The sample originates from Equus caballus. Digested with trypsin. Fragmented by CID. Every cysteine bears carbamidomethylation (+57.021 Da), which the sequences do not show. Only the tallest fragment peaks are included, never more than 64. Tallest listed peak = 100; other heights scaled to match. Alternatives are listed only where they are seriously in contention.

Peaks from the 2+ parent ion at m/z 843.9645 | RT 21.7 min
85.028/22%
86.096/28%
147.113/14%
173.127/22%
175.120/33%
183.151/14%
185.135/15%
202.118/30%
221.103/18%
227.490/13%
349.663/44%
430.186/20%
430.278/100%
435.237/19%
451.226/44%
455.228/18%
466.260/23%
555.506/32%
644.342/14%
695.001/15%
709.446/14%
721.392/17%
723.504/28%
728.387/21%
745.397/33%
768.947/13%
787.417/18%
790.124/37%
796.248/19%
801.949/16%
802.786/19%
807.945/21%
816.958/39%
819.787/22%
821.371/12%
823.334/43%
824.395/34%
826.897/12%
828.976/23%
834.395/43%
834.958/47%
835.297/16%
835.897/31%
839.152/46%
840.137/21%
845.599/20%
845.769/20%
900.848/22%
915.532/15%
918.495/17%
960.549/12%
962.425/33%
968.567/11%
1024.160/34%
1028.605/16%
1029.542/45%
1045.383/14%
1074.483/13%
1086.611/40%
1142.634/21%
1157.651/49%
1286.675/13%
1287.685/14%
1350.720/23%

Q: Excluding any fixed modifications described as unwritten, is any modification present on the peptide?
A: Modifications to report: none.

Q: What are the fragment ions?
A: y1 at 175.120, y4 at 430.278, y7 at 787.417, y8 at 915.532, y9 at 1028.605, y10 at 1157.651, y11 at 1286.675, b9 at 1029.542, b10 at 1142.634, a2 at 173.127, precursor-H2O^2 at 834.958, immonium L/I at 86.096, y11 M+1 at 1287.685

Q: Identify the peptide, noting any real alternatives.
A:
* LSSIEELKEIDVGVR [secure]

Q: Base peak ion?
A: The ion y4 accounts for m/z 430.278: the last 4 residues (VGVR), charge 1+.

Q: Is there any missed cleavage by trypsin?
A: The count is 1, after K8.

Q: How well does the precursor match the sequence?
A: Theoretical m/z 843.9673; mass error -3.3 ppm.